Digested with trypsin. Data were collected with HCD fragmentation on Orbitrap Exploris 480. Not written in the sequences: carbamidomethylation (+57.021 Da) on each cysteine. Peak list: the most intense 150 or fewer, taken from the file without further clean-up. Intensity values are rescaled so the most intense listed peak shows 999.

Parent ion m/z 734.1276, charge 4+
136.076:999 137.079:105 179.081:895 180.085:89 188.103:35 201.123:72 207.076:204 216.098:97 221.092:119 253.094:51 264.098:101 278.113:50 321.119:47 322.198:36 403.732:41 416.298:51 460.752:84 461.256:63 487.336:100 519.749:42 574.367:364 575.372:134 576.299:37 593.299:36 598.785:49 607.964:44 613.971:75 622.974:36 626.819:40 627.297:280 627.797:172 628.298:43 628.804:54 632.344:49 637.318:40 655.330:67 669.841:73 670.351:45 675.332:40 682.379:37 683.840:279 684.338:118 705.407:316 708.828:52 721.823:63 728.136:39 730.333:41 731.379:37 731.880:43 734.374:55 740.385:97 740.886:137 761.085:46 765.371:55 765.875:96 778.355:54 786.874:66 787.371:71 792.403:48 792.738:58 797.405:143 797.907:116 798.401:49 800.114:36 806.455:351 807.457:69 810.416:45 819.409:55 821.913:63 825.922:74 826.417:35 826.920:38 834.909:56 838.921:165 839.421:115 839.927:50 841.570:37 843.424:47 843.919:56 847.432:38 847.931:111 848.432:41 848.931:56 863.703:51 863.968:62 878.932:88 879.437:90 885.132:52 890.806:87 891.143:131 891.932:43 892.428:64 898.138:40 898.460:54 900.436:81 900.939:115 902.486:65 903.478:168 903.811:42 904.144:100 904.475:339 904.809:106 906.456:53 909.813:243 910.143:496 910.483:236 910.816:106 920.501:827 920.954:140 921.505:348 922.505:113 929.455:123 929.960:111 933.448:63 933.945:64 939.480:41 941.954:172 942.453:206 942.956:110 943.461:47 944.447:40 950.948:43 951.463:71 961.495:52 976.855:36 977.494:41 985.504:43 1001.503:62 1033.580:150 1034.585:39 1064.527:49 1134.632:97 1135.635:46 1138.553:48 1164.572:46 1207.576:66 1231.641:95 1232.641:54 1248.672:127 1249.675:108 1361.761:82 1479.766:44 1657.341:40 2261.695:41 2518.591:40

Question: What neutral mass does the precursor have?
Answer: 2932.481 Da = 4 × (m/z − 1.00728).

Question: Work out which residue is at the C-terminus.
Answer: K, that is, lysine.

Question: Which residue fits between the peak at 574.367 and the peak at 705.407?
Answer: Difference 131.040, in line with methionine (M) (residue mass 131.040).

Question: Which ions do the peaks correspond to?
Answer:
m/z 416.298: y3
m/z 487.336: y4
m/z 574.367: y5
m/z 705.407: y6
m/z 806.455: y7
m/z 403.732: y7^2+
m/z 920.501: y8
m/z 460.752: y8^2+
m/z 1033.580: y9
m/z 1134.632: y10
m/z 1248.672: y11
m/z 1361.761: y12
m/z 863.968: y15^2+
m/z 890.806: y24^3+
m/z 909.813: y25^3+
m/z 207.076: b1
m/z 264.098: b2
m/z 321.119: b3
m/z 1207.576: b11
m/z 730.333: b13^2+
m/z 786.874: b14^2+
m/z 843.424: b15^2+
m/z 900.436: b16^2+
m/z 1064.527: b19^2+
m/z 902.486: y8-H2O
m/z 903.478: y8-NH3
m/z 1231.641: y11-NH3
m/z 721.823: b13-NH3^2+
m/z 778.355: b14-NH3^2+
m/z 834.909: b15-NH3^2+
m/z 891.932: b16-NH3^2+
m/z 941.954: b17-H2O^2+
m/z 179.081: a1
m/z 188.103: internal NT-CO
m/z 201.123: internal TV
m/z 216.098: internal NT
m/z 253.094: internal HD
m/z 136.076: immonium Y
m/z 137.079: immonium Y M+1
m/z 180.085: a1 M+1
m/z 461.256: y8^2+ M+1
m/z 575.372: y5 M+1
m/z 787.371: b14^2+ M+1
m/z 807.457: y7 M+1
m/z 843.919: b15^2+ M+1
m/z 891.143: y24^3+ M+1
m/z 892.428: b16-NH3^2+ M+1
m/z 900.939: b16^2+ M+1
m/z 910.143: y25^3+ M+1
m/z 910.483: y25^3+ M+2
m/z 910.816: y25^3+ M+3
m/z 921.505: y8 M+1
m/z 922.505: y8 M+2
m/z 942.453: b17-H2O^2+ M+1
m/z 942.956: b17-H2O^2+ M+2
m/z 943.461: b17-H2O^2+ M+3
m/z 1034.585: y9 M+1
m/z 1135.635: y10 M+1
m/z 1232.641: y11-NH3 M+1
m/z 1249.675: y11 M+1

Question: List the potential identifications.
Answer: [Carbamyl]-YGGTDVNTRTVHDLLNTINTMSARIK
Posterior probability: 85%